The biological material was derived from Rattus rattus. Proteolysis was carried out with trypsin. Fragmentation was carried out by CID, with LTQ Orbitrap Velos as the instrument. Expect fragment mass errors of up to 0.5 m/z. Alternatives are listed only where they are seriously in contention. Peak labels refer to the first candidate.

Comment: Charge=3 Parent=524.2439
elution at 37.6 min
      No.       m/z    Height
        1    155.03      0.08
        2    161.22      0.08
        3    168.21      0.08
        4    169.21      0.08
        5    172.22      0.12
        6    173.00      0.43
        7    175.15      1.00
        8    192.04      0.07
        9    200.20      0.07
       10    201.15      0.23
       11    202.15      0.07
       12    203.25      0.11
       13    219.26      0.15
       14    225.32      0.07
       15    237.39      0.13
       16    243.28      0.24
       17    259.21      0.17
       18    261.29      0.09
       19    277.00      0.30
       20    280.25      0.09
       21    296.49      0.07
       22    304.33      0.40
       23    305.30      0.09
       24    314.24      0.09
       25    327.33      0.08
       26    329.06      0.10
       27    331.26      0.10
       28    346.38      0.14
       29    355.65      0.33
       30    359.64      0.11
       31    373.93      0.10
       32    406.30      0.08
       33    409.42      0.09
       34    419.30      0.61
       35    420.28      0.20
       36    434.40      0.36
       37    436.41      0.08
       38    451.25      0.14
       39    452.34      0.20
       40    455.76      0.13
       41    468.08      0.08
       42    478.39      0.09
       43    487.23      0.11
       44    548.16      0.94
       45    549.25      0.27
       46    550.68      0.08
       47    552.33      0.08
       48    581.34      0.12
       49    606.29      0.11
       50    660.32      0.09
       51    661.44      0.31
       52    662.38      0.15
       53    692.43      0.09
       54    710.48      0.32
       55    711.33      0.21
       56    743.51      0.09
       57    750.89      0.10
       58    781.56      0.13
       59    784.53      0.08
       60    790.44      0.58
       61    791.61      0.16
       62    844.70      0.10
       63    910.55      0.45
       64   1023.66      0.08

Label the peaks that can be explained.
175.15 (y1+) | 304.33 (y2+) | 331.26 (y5++) | 406.30 (a1+) | 419.30 (y3+) | 420.28 (y3+ M+1) | 434.40 (b1+) | 455.76 (b5++) | 548.16 (y4+) | 549.25 (y4+ M+1) | 581.34 (b2+) | 661.44 (y5+) | 662.38 (y5+ M+1) | 692.43 (b3-H2O+) | 710.48 (b3+) | 781.56 (b4+) | 790.44 (y6+) | 791.61 (y6+ M+1) | 910.55 (b5+) | 1023.66 (b6+)

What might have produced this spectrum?
1. [+304.2054]-EM[+15.9949]EAELEDER: confident

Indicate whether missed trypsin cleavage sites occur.
There are none.

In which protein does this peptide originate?
Myosin-9 (Myh9, Q62812, Rattus norvegicus), residues 1594 to 1603.

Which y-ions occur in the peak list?
y1, y2, y3, y4, y5 and y6.